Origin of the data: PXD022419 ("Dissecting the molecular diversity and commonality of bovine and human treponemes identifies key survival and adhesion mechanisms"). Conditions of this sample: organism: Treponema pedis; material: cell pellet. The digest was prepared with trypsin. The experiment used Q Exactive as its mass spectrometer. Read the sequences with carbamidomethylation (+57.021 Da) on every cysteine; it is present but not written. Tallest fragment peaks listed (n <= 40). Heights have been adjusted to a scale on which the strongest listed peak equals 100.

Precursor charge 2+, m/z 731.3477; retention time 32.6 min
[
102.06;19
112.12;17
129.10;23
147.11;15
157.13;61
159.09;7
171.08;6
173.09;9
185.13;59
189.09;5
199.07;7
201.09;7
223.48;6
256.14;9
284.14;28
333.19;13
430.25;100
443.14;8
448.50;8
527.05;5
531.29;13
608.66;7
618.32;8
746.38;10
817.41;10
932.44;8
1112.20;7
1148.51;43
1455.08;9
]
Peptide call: IAESEDAQSTPWK
Certainty: 99%
Mods: none
Theoretical neutral mass: 1460.6783 Da
Error: +1.7 ppm
Explained intensity: 86%
Measured neutral mass: 1460.681 Da
Order taken from the database: I1-A2, S4-E5
Ions assigned: {"y1": 147.11, "y2": 333.19, "y3": 430.25, "y4": 531.29, "y5": 618.32, "y6": 746.38, "y7": 817.41, "y8": 932.44, "y10": 1148.51, "b2": 185.13, "y1-H2O": 129.10, "a2": 157.13, "ST-H2O internal": 171.08, "AE-CO internal": 173.09, "ST internal": 189.09, "AE internal": 201.09, "PW-CO internal": 256.14, "PW internal": 284.14, "imm E": 102.06, "imm W": 159.09}